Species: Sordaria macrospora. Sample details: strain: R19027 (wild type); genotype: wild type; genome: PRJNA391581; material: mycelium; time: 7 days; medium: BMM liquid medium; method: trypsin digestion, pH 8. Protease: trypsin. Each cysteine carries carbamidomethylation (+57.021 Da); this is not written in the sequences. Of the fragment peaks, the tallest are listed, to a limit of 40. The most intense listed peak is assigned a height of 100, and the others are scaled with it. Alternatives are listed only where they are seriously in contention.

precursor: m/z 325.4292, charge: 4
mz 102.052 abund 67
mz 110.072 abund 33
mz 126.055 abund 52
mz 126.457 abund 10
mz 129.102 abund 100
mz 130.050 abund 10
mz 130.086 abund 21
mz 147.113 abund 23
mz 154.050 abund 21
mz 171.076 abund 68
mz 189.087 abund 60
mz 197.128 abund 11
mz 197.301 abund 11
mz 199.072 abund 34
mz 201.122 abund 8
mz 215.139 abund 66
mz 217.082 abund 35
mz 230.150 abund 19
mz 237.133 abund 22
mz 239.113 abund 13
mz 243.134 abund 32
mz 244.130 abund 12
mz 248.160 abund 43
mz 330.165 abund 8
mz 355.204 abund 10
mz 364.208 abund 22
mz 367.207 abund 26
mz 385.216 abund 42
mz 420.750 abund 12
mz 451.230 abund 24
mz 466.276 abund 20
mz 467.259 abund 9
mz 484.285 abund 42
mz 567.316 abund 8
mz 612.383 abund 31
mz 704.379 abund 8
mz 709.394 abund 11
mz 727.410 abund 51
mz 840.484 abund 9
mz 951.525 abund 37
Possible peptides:
  LESELDKVHTK (firm)
Calculated mass: 1297.6878 Da
Explained intensity: 74%
Bonds covered: 9 of 10
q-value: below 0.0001
Organism: Sordaria macrospora
What each peak is: 110.072 [immonium H]; 129.102 [y1-H2O]; 130.086 [y1-NH3]; 147.113 [y1]; 189.087 [int(ES-CO)]; 199.072 [int(ES-H2O)]; 215.139 [a2]; 217.082 [int(ES)]; 230.150 [y2-H2O]; 237.133 [int(VH)]; 239.113 [int(HT)]; 243.134 [b2]; 244.130 [int(DK)]; 248.160 [y2]; 330.165 [b3]; 355.204 [y6-H2O^2]; 364.208 [y6^2]; 367.207 [y3-H2O]; 385.216 [y3]; 420.750 [y7^2]; 466.276 [y4-H2O]; 467.259 [y4-NH3]; 484.285 [y4]; 612.383 [y5]; 709.394 [y6-H2O]; 727.410 [y6]; 840.484 [y7]; 951.525 [y8-H2O]